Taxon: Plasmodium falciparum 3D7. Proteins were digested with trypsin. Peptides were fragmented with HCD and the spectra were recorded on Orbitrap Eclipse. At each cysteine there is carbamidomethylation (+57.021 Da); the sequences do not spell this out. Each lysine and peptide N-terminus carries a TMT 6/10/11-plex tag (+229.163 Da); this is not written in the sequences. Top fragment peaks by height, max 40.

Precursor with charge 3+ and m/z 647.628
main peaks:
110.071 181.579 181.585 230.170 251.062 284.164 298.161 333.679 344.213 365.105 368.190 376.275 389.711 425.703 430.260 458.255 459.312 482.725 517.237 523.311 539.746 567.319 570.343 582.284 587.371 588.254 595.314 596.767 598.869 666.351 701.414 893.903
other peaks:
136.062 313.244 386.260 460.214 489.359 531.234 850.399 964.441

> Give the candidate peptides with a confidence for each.
#1 NNHAS(ph)DNNNQM(ox)K (prob. 0.99)

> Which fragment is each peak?
110.071 (imm(H)); 230.170 (whole tag); 298.161 (b3++); 333.679 (b4++); 344.213 (b1+); 368.190 (b5-H3PO4++); 376.275 (y1+); 425.703 (b6-H3PO4++); 430.260 (a2+); 458.255 (b2+); 459.312 (y2-CH4SO+); 482.725 (b7-H3PO4++); 523.311 (y2+); 539.746 (b8-H3PO4++); 567.319 (a3+); 587.371 (y3-CH4SO+); 595.314 (b3+); 596.767 (b9-H3PO4++); 666.351 (b4+); 701.414 (y4-CH4SO+); 850.399 (b6-H3PO4+); 964.441 (b7-H3PO4+)